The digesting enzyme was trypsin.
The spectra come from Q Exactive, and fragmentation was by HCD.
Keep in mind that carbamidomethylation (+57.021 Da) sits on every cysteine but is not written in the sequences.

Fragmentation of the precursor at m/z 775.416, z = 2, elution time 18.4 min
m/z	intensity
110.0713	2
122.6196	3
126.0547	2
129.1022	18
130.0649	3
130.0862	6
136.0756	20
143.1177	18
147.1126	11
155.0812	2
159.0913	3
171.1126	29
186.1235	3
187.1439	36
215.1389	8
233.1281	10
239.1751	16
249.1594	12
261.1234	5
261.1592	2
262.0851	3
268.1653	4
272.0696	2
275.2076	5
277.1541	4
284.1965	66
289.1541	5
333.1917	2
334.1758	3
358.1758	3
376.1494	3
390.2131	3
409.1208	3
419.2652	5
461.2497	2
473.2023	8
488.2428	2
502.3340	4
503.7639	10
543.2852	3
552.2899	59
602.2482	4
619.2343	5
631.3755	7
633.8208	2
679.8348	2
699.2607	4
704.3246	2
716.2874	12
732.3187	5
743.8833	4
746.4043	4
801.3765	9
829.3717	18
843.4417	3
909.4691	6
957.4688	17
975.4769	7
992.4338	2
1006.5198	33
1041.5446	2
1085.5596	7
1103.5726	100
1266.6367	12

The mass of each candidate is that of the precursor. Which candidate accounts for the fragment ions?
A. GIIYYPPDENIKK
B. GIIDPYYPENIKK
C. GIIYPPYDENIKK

It's C: GIIYPPYDENIKK.

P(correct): 99%
Explained peaks: y9 1103.5726 | b3 284.1965 | y9(2+) 552.2899 | y8 1006.5198 | b2 171.1126 | immonium Y 136.0756 | y1-H2O 129.1022 | a2 143.1177 | int. PPYDEN 716.2874 | int. IY-CO 249.1594 | y10 1266.6367 | y1 147.1126 | int. YP-CO 233.1281 | y8(2+) 503.7639 | int. PPYD 473.2023 | y5 631.3755 | y9-H2O 1085.5596 | y7 909.4691 | y1-NH3 130.0862 | int. PYDENI 732.3187 | int. YP 261.1234 | int. PYDEN 619.2343 | y2 275.2076 | y6 746.4043 | y4 502.3340 | int. PPYDE 602.2482 | int. IY 277.1541 | y9-H2O(2+) 543.2852 | int. PYD 376.1494 | int. YPP 358.1758 | y10(2+) 633.8208